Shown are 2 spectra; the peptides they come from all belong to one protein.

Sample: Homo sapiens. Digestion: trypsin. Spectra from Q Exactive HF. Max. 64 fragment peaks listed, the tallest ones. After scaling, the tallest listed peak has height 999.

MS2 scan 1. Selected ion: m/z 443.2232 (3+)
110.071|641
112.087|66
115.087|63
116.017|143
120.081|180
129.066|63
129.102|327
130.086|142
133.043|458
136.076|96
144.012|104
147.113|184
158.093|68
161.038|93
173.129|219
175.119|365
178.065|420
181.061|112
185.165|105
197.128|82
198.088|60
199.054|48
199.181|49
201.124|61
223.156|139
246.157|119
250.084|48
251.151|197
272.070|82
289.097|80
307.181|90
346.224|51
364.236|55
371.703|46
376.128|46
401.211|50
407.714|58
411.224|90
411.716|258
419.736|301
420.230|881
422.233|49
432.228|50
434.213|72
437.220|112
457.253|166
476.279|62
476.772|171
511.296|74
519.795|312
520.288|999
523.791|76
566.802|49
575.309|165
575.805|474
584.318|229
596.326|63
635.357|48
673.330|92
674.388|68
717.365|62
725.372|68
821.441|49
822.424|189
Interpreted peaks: 175.119 = y1; 246.157 = y2; 457.253 = y4; 307.181 = y5++; 371.703 = y6++; 420.230 = y7++; 476.772 = y8++; 520.288 = y9++; 584.318 = y10++; 289.097 = b2; 376.128 = b3; 158.093 = y1-NH3; 596.326 = y5-NH3; 725.372 = y6-NH3; 822.424 = y7-NH3; 411.716 = y7-NH3++; 575.309 = y10-H2O++; 575.805 = y10-NH3++; 272.070 = b2-NH3; 133.043 = a1; 437.220 = parent-H2O+++; 173.129 = internal SL-CO; 201.124 = internal SL; 112.087 = immonium R-NH3
Interpretation: C[Carbamidomethyl]QSLPQ[Deamidated]RPNAR - 99%

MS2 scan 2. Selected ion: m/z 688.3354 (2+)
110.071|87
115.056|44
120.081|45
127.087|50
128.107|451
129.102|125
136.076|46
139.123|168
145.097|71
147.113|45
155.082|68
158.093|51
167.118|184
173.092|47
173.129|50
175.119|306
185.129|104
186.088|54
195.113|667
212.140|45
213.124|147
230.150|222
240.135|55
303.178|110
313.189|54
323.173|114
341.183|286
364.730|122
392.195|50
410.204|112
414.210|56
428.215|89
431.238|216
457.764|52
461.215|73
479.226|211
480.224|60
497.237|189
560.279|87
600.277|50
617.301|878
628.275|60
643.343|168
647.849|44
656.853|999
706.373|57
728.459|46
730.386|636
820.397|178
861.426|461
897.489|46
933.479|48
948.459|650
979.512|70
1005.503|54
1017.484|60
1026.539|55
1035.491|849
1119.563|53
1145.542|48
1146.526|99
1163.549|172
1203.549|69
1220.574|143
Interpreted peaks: 175.119 = y1; 303.178 = y3; 431.238 = y4; 560.279 = y5; 617.301 = y6; 730.386 = y7; 861.426 = y8; 948.459 = y9; 1035.491 = y10; 1163.549 = y11; 1220.574 = y12; 213.124 = b2; 341.183 = b3; 428.215 = b4; 158.093 = y1-NH3; 414.210 = y4-NH3; 600.277 = y6-NH3; 1017.484 = y10-H2O; 1145.542 = y11-H2O; 1146.526 = y11-NH3; 1203.549 = y12-NH3; 195.113 = b2-H2O; 323.173 = b3-H2O; 410.204 = b4-H2O; 497.237 = b5-H2O; 628.275 = b6-H2O; 128.107 = a1; 185.129 = a2; 313.189 = a3; 186.088 = internal GQ
Interpretation: [Acetyl]-LGQSSMLGEQGAR - 85%

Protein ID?
Laminin subunit beta-3 (LAMB3, Q13751).

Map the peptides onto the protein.
CQSLPQRPNAR (173-183), LGQSSMLGEQGAR (1092-1104).

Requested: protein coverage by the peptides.
24 of 1172 residues (2%).